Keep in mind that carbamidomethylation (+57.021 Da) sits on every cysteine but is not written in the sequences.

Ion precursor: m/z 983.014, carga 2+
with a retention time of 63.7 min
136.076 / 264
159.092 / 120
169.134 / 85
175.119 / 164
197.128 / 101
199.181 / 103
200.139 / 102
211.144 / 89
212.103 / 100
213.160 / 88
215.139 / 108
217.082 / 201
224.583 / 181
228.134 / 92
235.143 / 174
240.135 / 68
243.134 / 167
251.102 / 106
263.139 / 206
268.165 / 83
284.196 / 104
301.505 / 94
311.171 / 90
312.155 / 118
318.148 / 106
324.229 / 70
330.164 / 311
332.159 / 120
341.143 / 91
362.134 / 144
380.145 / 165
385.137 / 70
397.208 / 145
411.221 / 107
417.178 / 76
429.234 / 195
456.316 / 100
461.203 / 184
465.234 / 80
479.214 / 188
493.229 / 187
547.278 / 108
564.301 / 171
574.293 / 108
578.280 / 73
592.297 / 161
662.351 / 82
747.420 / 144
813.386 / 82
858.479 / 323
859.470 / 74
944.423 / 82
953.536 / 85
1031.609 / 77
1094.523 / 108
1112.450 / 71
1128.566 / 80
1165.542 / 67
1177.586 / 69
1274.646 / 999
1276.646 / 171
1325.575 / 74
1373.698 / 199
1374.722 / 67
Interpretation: VYSEIVPSTMPVAEMLAK, probability 90%
PTMs: none; Chemical formula: C88H145N19O27S2; Calculated monoisotopic mass: 1963.9999 Da; From protein: GMP synthase [glutamine-hydrolyzing] (guaA, A0ABY6IA81); Location: 34-51; Precursor neutral mass: 1964.013 Da
What each peak is: 136.076 imm. Y | 200.139 y2-H2O+ | 235.143 a2+ | 263.139 b2+ | 268.165 internal PVA | 312.155 internal SEI-H2O | 330.164 internal SEI | 332.159 b3-H2O+ | 362.134 internal YSE-H2O | 380.145 internal YSE | 397.208 internal PVAE | 417.178 internal PSTM | 429.234 internal SEIV | 461.203 b4-H2O+ | 479.214 b4+ | 493.229 internal YSEI | 564.301 a5+ | 574.293 b5-H2O+ | 592.297 b5+ | 662.351 y6+ | 858.479 y8+ | 1177.586 y11+ | 1274.646 y12+ | 1373.698 y13+ | 1374.722 b13+

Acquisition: Origin (species): Streptomyces peucetius subsp. caesius. Cleavage enzyme: trypsin. Spectra were recorded on Q Exactive HF using HCD fragmentation.